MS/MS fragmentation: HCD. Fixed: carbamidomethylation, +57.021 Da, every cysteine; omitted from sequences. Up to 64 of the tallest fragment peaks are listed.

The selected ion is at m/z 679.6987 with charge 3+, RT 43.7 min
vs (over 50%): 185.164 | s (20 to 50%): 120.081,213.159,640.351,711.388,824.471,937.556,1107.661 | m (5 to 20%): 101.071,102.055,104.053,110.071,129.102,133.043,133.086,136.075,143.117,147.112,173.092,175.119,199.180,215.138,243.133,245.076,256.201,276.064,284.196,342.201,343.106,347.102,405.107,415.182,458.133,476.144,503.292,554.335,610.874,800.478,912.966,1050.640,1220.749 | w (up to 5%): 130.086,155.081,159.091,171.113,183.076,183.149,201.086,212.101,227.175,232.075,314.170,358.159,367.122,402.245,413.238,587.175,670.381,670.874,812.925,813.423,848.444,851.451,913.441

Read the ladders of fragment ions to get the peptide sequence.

Charge 3+ and m/z 679.6987 put the neutral mass of the precursor at 2036.074 Da.

The y series goes from the C-terminus, and its starting value is water plus a proton (19.018):
y1 175.119: +156.101 = R
y3 402.245: +227.126 = a gap that fits A + R, or L/I + N, or Q + V (order open)
y4 503.292: +101.047 = T
y5 640.351: +137.059 = H
y6 711.388: +71.037 = A
y7 824.471: +113.083 = L/I
y8 937.556: +113.085 = L/I
y9 1050.640: +113.084 = L/I
y10 1107.661: +57.021 = G
y11 1220.749: +113.088 = L/I
The gap from the last y ion to the whole peptide (MH+) is 816.33, which corresponds to a gap (residues unknown)

b series, read from the N-terminus, starting from a proton (1.007):
b2 213.159: +212.152 = a gap that fits L/I + V (order open)
b3 342.201: +129.042 = E
b4 413.238: +71.037 = A

Given the precursor mass, the b ion at 413.238 and the y ion at 1220.749 break bonds that are 404.10 apart: a gap (residues unknown)

Reading, N- to C-terminus: <212.152>EA<404.10>LGLLLAHT<227.126>R (unresolved stretches are given as masses). L is written for L/I.

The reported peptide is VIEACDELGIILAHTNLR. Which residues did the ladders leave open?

VI accounts for the 212.152 gap (calc. 212.152).
C(+57.02)DE accounts for the 404.10 gap (calc. 404.100).
NL accounts for the 227.126 gap (calc. 227.127).
The peptide's calculated mass is 2036.072 Da.

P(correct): 0.99
Peak assignments: a2 = 185.164 | b2 = 213.159 | y8 = 937.556 | y7 = 824.471 | y10 = 1107.661 | y6 = 711.388 | y5 = 640.351 | int. LG-CO = 143.117 | y1 = 175.119 | Imm-C(cam) = 133.043 | int. CDE = 405.107 | y4 = 503.292 | Imm-H = 110.071 | int. IE = 243.133 | int. CD = 276.064 | y11 = 1220.749 | int. DE = 245.076 | b3 = 342.201 | int. IE-CO = 215.138 | Imm-E = 102.055 | y9 = 1050.640 | y10^2 = 554.335 | int. LGI = 284.196 | int. EACD = 476.144 | int. ACD = 347.102 | int. II-CO = 199.180 | int. EA-CO = 173.092 | int. DELG = 415.182 | y11^2 = 610.874 | y16^2 = 912.966 | y14^2 M+1 = 813.423 | b4 = 413.238 | int. DEL = 358.159 | int. II = 227.175 | int. LG = 171.113 | int. AC = 232.075 | int. IEA = 314.170 | y14^2 = 812.925 | y15^2 = 848.444 | int. EA-H2O = 183.076 | y3 = 402.245 | int. EA = 201.086